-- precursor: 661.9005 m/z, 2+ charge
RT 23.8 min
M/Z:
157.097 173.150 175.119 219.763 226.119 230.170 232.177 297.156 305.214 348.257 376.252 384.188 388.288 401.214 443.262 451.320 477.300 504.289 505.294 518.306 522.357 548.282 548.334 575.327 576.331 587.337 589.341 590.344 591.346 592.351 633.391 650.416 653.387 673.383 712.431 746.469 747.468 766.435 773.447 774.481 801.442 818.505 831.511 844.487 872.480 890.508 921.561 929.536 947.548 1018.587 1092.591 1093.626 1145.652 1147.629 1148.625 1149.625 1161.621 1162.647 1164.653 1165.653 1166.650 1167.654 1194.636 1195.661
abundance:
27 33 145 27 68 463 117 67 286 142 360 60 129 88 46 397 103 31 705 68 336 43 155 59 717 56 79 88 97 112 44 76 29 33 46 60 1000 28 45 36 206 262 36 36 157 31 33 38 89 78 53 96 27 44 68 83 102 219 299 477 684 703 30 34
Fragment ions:
451.320 y(1)
522.357 y(2)
650.416 y(3)
747.468 y(4)
818.505 y(5)
947.548 y(6)
376.252 b(1)
505.294 b(2)
576.331 b(3)
673.383 b(4)
801.442 b(5)
872.480 b(6)
633.391 y(3)-NH3
929.536 y(6)-H2O
348.257 a(1)
477.300 a(2)
548.334 a(3)
773.447 a(5)
844.487 a(6)
653.387 precursor-NH3++
226.119 internal PQ
297.156 internal APQ
305.214 whole tag
Interpretation: (tmtpro)-AEAPQAK(tmtpro)
Confidence: 99%
Molecular formula: C46[13C]14H101N11[15N]4O17 | Monoisotopic mass: 1321.7851 Da | Share of listed intensity explained: 52% | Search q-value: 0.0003 | Measured neutral mass: 1321.786 Da | Order taken from the database: none

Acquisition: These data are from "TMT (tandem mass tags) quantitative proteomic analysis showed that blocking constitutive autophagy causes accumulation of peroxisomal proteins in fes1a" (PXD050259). Species: Arabidopsis thaliana. The sample: material: seedlings; medium: MS solid medium. Digestion was done with trypsin. Recorded with HCD fragmentation (instrument: Q Exactive HF).